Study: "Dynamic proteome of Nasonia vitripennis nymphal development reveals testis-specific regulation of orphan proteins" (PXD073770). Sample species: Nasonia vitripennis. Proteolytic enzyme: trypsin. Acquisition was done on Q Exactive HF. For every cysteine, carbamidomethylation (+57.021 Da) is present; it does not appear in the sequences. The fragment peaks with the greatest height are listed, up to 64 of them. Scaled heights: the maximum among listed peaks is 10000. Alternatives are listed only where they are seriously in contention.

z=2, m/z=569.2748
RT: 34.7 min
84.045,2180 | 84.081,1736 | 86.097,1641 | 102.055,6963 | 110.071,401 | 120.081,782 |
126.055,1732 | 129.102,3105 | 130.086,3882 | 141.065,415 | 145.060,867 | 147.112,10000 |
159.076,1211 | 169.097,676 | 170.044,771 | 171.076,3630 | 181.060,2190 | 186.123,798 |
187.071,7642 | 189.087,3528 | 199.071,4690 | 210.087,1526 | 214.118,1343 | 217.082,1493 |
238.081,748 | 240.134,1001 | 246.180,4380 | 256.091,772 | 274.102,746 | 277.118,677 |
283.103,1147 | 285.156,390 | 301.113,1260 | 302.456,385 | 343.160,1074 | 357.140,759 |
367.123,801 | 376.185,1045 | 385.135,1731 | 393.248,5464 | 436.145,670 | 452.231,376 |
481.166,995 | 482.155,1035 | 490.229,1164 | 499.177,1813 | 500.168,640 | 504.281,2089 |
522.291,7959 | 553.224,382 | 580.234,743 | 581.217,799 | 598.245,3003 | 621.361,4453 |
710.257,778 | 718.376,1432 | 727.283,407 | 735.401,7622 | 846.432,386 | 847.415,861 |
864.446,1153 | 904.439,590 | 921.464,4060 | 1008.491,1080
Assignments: 84.05 [immonium E-H2O] | 84.08 [immonium K-NH3] | 102.06 [a1] | 120.08 [immonium F] | 129.10 [y1-H2O] | 130.09 [y1-NH3] | 145.06 [int(SG)] | 147.11 [y1] | 159.08 [int(GE-CO)] | 186.12 [int(NV-CO)] | 187.07 [int(GE)] | 189.09 [a2] | 199.07 [b2-H2O] | 214.12 [int(NV)] | 217.08 [b2] | 246.18 [y2] | 256.09 [b3-H2O] | 274.10 [b3] | 277.12 [int(EF)] | 283.10 [int(GEN-H2O)] | 301.11 [int(GEN)] | 343.16 [int(ENV)] | 376.19 [int(VEF)] | 385.14 [b4-H2O] | 393.25 [y3] | 452.23 [y8-H2O 2+] | 490.23 [int(NVEF)] | 499.18 [b5-H2O] | 504.28 [y4-H2O] | 522.29 [y4] | 598.25 [b6-H2O] | 621.36 [y5] | 718.38 [y6-NH3] | 727.28 [b7-H2O] | 735.40 [y6] | 846.43 [y7-H2O] | 847.42 [y7-NH3] | 864.45 [y7] | 904.44 [y8-NH3] | 921.46 [y8] | 1008.49 [y9]
Peptide: ESGENVEFVK
ID confidence: 0.99
Mods: none; Molecular formula: C49H76N12O19; Monoisotopic mass: 1136.5350 Da; Mass error: +0.1 ppm; Share of listed intensity explained: 82%; Bond coverage: 9 of 9; Measured neutral mass: 1136.535 Da